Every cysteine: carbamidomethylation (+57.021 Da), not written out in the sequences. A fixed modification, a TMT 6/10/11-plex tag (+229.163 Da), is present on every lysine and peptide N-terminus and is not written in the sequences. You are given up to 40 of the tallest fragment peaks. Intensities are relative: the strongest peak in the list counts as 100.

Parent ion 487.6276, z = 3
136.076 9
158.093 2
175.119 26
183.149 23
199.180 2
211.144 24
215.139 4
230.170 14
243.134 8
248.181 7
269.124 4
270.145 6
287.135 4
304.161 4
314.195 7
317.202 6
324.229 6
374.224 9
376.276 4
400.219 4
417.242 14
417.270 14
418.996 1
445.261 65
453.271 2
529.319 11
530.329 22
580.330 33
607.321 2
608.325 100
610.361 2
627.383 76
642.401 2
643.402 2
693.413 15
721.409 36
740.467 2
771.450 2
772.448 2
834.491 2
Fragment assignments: 136.08: imm Y | 158.09: y(1)-NH3 | 175.12: y(1) | 183.15: internal IP-CO | 211.14: internal IP | 215.14: internal LE-CO | 230.17: tag ion | 243.13: internal LE | 287.14: y(2)-NH3 | 304.16: y(2) | 314.20: y(5)(2+) | 317.20: b(1) | 324.23: internal LIP | 374.22: b(2) | 400.22: y(3)-NH3 | 417.24: y(3) | 417.27: a(3) | 445.26: b(3) | 453.27: internal PLLE | 530.33: y(4) | 580.33: a(4) | 608.33: b(4) | 610.36: y(5)-NH3 | 627.38: y(5) | 693.41: a(5) | 721.41: b(5) | 740.47: y(6) | 834.49: b(6)
Ranking:
1. SGAYLIPLLER (99%)
Theoretical neutral mass: 1459.8602 Da; Error: +0.6 ppm; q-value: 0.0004; Protein: Probable ATP-dependent RNA helicase DDX6 (DDX6, P26196); Residues: 147-157; Observed mass: 1459.861 Da; Order not shown by the fragments: none

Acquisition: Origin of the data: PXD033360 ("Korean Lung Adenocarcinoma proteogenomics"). The sample material stems from Homo sapiens. Cleaved with trypsin. The peptide ions were fragmented by HCD; the mass spectrometer was Q Exactive.